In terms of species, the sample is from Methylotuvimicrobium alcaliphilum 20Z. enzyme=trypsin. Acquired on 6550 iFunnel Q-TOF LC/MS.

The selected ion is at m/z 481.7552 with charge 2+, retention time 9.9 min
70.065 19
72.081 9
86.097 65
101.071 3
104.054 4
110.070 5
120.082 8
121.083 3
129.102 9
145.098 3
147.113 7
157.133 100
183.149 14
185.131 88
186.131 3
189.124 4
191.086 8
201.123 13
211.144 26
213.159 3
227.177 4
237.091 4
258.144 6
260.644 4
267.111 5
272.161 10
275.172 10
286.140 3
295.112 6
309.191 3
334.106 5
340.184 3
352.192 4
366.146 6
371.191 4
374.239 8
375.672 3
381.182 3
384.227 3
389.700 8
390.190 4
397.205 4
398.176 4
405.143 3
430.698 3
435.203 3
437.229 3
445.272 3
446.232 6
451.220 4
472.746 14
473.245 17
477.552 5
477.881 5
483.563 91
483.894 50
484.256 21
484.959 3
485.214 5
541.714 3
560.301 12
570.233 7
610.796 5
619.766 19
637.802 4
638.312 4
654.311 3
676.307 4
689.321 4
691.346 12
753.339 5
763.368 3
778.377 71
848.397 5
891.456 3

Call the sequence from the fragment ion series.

Precursor m/z 481.7552, charge 2+, neutral mass 961.496 Da.

y ladder as read from the C-terminus, with water plus a proton (19.018) as the base:
y1 147.113: +128.095 = K
y2 275.172: +128.059 = Q
y3 374.239: +99.067 = V
y4 445.272: +71.033 = A
y5 560.301: +115.029 = D
y6 691.346: +131.045 = M
y7 778.377: +87.031 = S
y8 891.456: +113.079 = L/I
Step from the last y ion to MH+: 71.05 = A

The b ions, taken from the N-terminus, build up from a proton (1.007):
b2 185.131: +184.124 = a gap that may be A + L/I (this step gives no order)
b3 272.161: +87.030 = S

The matching sequence is ALSMDAVQK, which has a calculated mass of 961.490 Da. The mass differences alone cannot distinguish L from I.

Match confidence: 90%
Ion assignments:
| m/z | ion |
|---|---|
| 72.081 | immonium V |
| 86.097 | immonium L/I |
| 101.071 | immonium Q |
| 104.054 | immonium M |
| 129.102 | y1-H2O+ |
| 147.113 | y1+ |
| 157.133 | a2+ |
| 185.131 | b2+ |
| 201.123 | internal LS |
| 258.144 | y2-NH3+ |
| 272.161 | b3+ |
| 275.172 | y2+ |
| 286.140 | internal DAV |
| 334.106 | internal SMD |
| 374.239 | y3+ |
| 381.182 | y7-NH3++ |
| 405.143 | internal SMDA |
| 437.229 | y8-H2O++ |
| 445.272 | y4+ |
| 446.232 | y8++ |
| 472.746 | prec-H2O++ |
| 473.245 | prec-NH3++ |
| 560.301 | y5+ |
| 691.346 | y6+ |
| 778.377 | y7+ |
| 891.456 | y8+ |